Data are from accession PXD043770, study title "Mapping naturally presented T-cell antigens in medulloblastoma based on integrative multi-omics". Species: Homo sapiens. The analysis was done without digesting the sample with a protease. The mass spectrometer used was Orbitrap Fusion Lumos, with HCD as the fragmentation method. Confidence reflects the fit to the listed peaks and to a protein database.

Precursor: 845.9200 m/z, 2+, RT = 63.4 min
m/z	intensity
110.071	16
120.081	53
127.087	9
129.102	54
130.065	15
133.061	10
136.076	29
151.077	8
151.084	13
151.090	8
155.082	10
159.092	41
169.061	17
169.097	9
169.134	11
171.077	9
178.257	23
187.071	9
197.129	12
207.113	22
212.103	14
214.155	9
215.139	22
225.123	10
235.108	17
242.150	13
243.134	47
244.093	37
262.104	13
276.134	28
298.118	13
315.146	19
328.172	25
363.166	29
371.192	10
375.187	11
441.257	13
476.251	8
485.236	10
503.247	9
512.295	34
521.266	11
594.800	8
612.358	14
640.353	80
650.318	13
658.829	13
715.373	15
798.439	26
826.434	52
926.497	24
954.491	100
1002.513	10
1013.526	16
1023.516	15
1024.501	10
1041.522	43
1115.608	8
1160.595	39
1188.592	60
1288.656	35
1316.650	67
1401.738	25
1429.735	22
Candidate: GNRIAQWQSFQLEGG (confidence 99%)
Calculated mass: 1689.8223 Da; Precursor error: +1.9 ppm; Share of listed intensity explained: 82%
Fragment assignments: {"133.06": "y2+", "262.10": "y3+", "375.19": "y4+", "503.25": "y5+", "650.32": "y6+", "328.17": "b3+", "441.26": "b4+", "512.30": "b5+", "640.35": "b6+", "826.43": "b7+", "954.49": "b8+", "1041.52": "b9+", "521.27": "b9++", "1188.59": "b10+", "594.80": "b10++", "1316.65": "b11+", "658.83": "b11++", "1429.74": "b12+", "715.37": "b12++", "244.09": "y3-H2O+", "485.24": "y5-H2O+", "1023.52": "b9-H2O+", "1024.50": "b9-NH3+", "612.36": "a6+", "798.44": "a7+", "926.50": "a8+", "1013.53": "a9+", "1160.60": "a10+", "1288.66": "a11+", "1401.74": "a12+", "169.06": "int(EG-H2O)", "187.07": "int(EG)", "207.11": "int(SF-CO)", "214.16": "int(QL-CO)", "215.14": "int(LE-CO)", "225.12": "int(LE-H2O)", "235.11": "int(SF)", "242.15": "int(QL)", "243.13": "int(LE)", "276.13": "int(FQ)", "315.15": "int(QW)", "363.17": "int(QSF)", "371.19": "int(QLE)", "476.25": "int(SFQL)", "120.08": "immonium F", "159.09": "immonium W"}